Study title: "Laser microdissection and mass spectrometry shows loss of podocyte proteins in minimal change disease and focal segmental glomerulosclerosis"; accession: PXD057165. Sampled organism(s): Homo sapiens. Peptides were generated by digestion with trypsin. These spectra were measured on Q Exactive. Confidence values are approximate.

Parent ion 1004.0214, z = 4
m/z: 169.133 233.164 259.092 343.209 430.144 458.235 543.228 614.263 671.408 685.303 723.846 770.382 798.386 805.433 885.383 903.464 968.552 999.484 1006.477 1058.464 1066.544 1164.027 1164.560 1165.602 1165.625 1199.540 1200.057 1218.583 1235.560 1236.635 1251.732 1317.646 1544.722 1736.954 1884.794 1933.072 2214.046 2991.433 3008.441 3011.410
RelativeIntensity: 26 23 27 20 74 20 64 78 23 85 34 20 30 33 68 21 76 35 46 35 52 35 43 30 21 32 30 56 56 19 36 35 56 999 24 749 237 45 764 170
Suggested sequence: FLPREEGPYEVEVTYDGVPVPGSPFPLEAVAPTK(+14.02)PSK (35%)
Marked peaks: {"a2+": 233.16, "int(EE)": 259.09, "y6+": 671.41, "b12++": 723.85, "b10+": 1218.58, "y12+": 1251.73, "b11+": 1317.65, "y17+": 1736.95, "y19+": 1933.07}